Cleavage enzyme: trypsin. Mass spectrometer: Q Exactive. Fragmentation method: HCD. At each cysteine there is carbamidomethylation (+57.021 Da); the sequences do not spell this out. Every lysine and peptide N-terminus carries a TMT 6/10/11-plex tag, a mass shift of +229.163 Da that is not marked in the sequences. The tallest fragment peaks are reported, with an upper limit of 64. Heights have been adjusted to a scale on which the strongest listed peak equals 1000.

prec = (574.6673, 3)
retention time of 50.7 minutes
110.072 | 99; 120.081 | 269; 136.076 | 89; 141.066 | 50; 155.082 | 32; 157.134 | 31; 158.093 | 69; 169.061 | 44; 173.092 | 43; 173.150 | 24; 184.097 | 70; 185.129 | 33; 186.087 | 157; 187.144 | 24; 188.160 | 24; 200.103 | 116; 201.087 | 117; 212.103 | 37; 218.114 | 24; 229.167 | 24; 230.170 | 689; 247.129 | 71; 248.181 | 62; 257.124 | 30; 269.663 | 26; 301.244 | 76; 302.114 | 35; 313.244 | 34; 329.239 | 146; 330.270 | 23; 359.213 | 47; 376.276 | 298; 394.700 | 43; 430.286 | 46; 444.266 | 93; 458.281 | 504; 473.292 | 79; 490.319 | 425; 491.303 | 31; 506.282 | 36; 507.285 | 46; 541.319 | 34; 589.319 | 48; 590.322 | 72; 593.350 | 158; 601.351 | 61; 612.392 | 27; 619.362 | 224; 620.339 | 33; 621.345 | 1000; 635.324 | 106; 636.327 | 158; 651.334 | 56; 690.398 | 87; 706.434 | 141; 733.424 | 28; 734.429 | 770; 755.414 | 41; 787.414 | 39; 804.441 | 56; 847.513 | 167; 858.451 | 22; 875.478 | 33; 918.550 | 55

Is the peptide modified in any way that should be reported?
None.

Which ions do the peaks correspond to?
376.276,y1 +K
490.319,y2 +N
619.362,y3 +E
690.398,y4 +A
804.441,y5 +N
875.478,y6 +A
329.239,b1 +V
458.281,b2 +E
621.345,b3 +Y
734.429,b4 +I
847.513,b5 +I
918.550,b6 +A
473.292,y2-NH3
601.351,y3-H2O
787.414,y5-NH3
858.451,y6-NH3
301.244,a1
430.286,a2
593.350,a3
706.434,a4
157.134,internal IA-CO
158.093,internal AN-CO
173.092,internal AE-CO
185.129,internal IA
186.087,internal AN
201.087,internal AE
257.124,internal ANA
136.076,Y immonium
230.170,intact tag

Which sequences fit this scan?
VEYIIANAENK
Assignment confidence: firm, 99%
Other possibilities: -

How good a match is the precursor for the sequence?
Compared with the calculated m/z (574.6661), the error amounts to +2.1 ppm.

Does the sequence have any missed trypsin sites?
There are none.

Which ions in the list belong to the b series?
b1, b2, b3, b4, b5 and b6.

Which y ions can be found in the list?
y1, y2, y3, y4, y5 and y6.